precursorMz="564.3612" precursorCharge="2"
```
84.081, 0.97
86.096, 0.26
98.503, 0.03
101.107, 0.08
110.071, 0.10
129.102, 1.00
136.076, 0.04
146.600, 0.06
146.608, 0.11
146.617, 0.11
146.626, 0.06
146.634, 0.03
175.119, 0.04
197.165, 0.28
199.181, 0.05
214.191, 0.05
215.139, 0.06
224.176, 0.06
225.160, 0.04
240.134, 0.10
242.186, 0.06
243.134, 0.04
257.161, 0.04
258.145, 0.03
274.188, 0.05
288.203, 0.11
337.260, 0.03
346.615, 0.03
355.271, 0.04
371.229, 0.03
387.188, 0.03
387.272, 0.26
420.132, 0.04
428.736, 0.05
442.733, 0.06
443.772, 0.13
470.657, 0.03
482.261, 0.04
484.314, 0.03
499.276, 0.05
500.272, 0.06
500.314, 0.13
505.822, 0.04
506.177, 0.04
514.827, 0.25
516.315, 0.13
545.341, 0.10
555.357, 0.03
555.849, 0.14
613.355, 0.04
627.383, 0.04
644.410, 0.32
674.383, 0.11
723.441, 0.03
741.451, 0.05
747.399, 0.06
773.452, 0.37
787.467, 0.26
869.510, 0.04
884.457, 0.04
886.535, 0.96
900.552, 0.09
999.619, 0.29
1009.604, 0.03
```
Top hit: KILEKEIRV
Reliability: firm, 99%
Competing matches: -
Monoisotopic mass: 1126.7074 Da
Intensity explained: 60%
Bond coverage: 8 of 8
Precursor neutral mass: 1126.708 Da
Residues the ladder does not order: none
Labelled peaks: 84.081: imm(K-NH3) | 86.096: imm(L/I) | 101.107: a1 | 214.191: a2 | 215.139: int LE-CO | 224.176: b2-H2O | 225.160: b2-NH3 | 240.134: int EK-H2O | 242.186: b2 | 243.134: int LE | 257.161: y2-NH3 | 258.145: int EK | 274.188: y2 | 337.260: b3-H2O | 355.271: b3 | 371.229: b6++ | 387.188: int EKE | 387.272: y3 | 443.772: y7++ | 484.314: b4 | 500.272: int LEKE | 500.314: y8++ | 505.822: b8++ | 516.315: y4 | 555.357: precursor-H2O++ | 555.849: precursor-NH3++ | 627.383: y5-NH3 | 644.410: y5 | 723.441: b6-H2O | 741.451: b6 | 773.452: y6 | 869.510: y7-NH3 | 886.535: y7 | 999.619: y8

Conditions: Sampled organism(s): Homo sapiens. Conditions of this sample: run type: fraction series; strain: SK-N-MC expressing HLA-A*02:01; material: cells; health: Ewing sarcoma; treatment: interferon gamma; dose: 100 IU/mL; time: 24 h; extract: HLA class I peptides (bb7.2 immunoprecipitation); fraction: 7. The peptides under study were measured in the absence of a protease digestion step. Precursors were fragmented using HCD; instrument: Orbitrap Fusion.